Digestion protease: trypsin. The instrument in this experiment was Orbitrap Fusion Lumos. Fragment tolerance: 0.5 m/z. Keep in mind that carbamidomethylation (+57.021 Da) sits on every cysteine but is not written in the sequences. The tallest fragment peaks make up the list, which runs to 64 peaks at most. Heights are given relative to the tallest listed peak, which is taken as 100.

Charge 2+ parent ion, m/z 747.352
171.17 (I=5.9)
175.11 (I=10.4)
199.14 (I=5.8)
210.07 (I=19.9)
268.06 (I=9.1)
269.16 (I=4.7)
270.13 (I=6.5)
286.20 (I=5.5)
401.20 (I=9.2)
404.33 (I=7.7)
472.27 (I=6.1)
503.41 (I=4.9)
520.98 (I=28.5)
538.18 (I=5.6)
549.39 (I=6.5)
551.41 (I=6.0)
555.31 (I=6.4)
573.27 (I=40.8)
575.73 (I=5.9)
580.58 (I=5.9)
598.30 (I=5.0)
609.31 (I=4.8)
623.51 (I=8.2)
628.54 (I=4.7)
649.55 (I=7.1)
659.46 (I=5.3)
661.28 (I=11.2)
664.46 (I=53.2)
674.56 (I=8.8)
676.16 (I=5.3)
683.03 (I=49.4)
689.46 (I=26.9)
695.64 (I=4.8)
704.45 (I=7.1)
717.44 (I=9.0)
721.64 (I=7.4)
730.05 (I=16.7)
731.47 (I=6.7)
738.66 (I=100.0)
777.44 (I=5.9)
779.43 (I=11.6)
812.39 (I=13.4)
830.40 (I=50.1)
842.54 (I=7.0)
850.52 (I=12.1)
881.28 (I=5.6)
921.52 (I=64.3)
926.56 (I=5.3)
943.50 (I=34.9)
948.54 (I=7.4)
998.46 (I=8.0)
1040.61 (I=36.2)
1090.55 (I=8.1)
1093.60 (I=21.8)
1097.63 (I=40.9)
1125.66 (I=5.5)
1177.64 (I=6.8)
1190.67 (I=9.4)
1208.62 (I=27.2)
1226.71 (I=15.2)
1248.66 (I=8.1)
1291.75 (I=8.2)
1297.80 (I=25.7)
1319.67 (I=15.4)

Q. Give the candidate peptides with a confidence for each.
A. ERDGDAADLFSAAR
Probability correct: 0.99

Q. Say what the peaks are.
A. [(738.66, "precursor-H2O++"), (921.52, "y9+"), (664.46, "y6+"), (830.40, "b8+"), (683.03, "y13++"), (573.27, "b5+"), (943.50, "b9+"), (1208.62, "y12+"), (1093.60, "y11+"), (1319.67, "b13+"), (812.39, "b8-H2O+"), (850.52, "y8+"), (779.43, "y7+"), (175.11, "y1+"), (1190.67, "y12-H2O+"), (401.20, "b3+"), (268.06, "b2-H2O+"), (1090.55, "b10+"), (1248.66, "b12+"), (404.33, "y4+"), (1177.64, "b11+"), (555.31, "b5-H2O+"), (472.27, "b9++"), (551.41, "y5+"), (286.20, "b2+"), (926.56, "b9-NH3+")]

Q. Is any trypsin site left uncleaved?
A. 1 left uncut: after R2.

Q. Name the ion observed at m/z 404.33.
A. The identity of the m/z 404.33 peak is y4+: the last 4 residues (SAAR), charge 1+.

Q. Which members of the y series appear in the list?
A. y1, y4, y5, y6, y7, y8, y9, y11, y12 and y13.